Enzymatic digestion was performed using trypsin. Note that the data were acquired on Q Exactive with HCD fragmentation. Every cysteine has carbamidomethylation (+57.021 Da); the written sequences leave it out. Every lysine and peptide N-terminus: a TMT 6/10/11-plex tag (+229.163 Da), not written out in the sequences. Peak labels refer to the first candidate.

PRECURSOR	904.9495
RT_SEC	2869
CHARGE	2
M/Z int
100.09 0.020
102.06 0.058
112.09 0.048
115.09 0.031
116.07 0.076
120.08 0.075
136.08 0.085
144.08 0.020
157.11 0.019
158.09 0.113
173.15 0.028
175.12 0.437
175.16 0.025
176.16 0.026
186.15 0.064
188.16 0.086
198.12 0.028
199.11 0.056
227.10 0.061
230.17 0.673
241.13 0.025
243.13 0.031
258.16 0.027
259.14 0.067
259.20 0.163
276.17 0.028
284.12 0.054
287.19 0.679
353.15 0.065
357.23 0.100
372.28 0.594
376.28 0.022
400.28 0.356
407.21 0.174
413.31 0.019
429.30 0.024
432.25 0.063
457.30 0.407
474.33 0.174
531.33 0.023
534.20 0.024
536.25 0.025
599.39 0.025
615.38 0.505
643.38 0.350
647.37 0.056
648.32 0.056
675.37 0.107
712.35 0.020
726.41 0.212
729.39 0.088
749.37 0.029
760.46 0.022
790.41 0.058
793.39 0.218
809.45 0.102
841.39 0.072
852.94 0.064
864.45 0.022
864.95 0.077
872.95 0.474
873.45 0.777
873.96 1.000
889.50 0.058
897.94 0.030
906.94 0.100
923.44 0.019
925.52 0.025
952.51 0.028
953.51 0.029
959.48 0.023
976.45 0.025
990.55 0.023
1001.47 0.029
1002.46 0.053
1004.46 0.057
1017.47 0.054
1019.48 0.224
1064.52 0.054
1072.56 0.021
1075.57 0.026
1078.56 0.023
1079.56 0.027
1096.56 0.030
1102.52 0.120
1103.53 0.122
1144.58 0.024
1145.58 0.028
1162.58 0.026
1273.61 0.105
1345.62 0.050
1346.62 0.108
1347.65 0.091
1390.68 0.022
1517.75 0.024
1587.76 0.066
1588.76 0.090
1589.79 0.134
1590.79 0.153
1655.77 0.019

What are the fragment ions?
y1	175.12
y2	276.17
y3	407.21
y4	536.25
y7	793.39
y9	1019.48
b1	287.19
b2	400.28
b3	457.30
b4	643.38
b5	790.41
y1-H2O	157.11
y1-NH3	158.09
y2-H2O	258.16
y2-NH3	259.14
y9-H2O	1001.47
y9-NH3	1002.46
y10-CH4SO	1102.52
y12-CH4SO	1345.62
b5-CH4SO	726.41
b7-CH4SO	952.51
b9-CH4SO	1096.56
a1	259.20
a2	372.28
a3	429.30
a4	615.38
prec-CH4SO++	872.95
int PEG	284.12
immonium E	102.06
immonium R-NH3	112.09
cleaved tag	230.17
prec-CH4SO++ M+1	873.45
prec-CH4SO++ M+2	873.96
b7-CH4SO M+1	953.51
y10-CH4SO M+1	1103.53

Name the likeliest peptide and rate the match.
GIGWM[Oxidation]PEGSIEMTR
Assignment confidence: 99%
Next best: none in contention